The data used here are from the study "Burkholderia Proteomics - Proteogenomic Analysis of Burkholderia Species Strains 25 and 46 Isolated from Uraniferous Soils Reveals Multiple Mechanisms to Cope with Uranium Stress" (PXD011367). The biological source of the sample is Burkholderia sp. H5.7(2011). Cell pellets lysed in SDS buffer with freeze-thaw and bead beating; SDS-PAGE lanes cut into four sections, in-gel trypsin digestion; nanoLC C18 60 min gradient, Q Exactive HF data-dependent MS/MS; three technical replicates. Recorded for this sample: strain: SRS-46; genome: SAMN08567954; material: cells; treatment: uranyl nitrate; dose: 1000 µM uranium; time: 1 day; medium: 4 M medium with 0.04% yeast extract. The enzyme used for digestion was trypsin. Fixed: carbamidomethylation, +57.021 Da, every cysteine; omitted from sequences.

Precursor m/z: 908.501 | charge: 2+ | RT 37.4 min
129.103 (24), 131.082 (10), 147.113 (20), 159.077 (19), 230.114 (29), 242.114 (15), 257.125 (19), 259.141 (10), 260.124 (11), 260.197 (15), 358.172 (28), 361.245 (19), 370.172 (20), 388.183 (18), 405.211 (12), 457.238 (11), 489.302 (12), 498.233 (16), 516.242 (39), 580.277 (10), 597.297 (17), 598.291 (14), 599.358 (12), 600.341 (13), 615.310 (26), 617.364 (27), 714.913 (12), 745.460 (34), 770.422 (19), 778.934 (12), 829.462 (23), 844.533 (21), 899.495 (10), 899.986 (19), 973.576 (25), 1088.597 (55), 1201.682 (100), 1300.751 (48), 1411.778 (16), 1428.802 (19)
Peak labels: 147.113 (y1), 260.197 (y2), 361.245 (y3), 489.302 (y4), 617.364 (y5), 745.460 (y6), 844.533 (y7), 973.576 (y8), 1088.597 (y9), 1201.682 (y10), 1300.751 (y11), 1428.802 (y12), 714.913 (y12++), 778.934 (y13++), 829.462 (y14++), 159.077 (b2), 260.124 (b3), 388.183 (b4), 516.242 (b5), 615.310 (b6), 129.103 (y1-H2O), 599.358 (y5-H2O), 600.341 (y5-NH3), 1411.778 (y12-NH3), 770.422 (y13-NH3++), 242.114 (b3-H2O), 370.172 (b4-H2O), 498.233 (b5-H2O), 597.297 (b6-H2O), 131.082 (a2), 899.495 (precursor-H2O++), 899.986 (precursor-NH3++), 230.114 (TQ internal), 257.125 (QQ internal), 358.172 (TQQ internal), 457.238 (TQQV internal)
Top candidate: SATQQVLDEVKQQTIK
Match probability: 99%
Modifications: none
Formula: C77H134N22O28
Monoisotopic mass: 1814.9738 Da
Matched intensity: 95%
Measured neutral mass: 1814.987 Da